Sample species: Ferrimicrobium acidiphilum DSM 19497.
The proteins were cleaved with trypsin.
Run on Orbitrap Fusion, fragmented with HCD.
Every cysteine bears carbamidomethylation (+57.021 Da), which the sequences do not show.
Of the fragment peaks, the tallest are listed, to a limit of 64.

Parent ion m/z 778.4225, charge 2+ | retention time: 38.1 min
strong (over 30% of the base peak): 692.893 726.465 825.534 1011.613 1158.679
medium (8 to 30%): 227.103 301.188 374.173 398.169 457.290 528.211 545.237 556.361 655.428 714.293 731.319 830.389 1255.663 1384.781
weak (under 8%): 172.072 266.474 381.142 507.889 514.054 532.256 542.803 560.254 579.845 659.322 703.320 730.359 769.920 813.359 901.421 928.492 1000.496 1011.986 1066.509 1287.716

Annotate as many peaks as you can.
y3 +PGK (301.19); y4 +R (457.29); y5 +V (556.36); y6 +V (655.43); y7 +A (726.47); y8 +V (825.53); y9 +W (1011.61); y10 +F (1158.68); y10^2 (579.85); y11 +E (1287.72); y12 +P (1384.78); y12^2 (692.89); b2 +GN (172.07); b4 +PE (398.17); b5 +F (545.24); b6 +W (731.32); b7 +V (830.39); b8 +A (901.42); b9 +V (1000.50); b11 +VR (1255.66); b4-17 (381.14); b5-17 (528.21); b6-17 (714.29); b7-17 (813.36); a6 (703.32); precursor-17^2 (769.92); int(PE) (227.10); int(PEF) (374.17); int(PEFW) (560.25); int(PEFWV) (659.32); int(PEFWVA) (730.36)

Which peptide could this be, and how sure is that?
GNPEFWVAVVRPGK (confidence 0.99)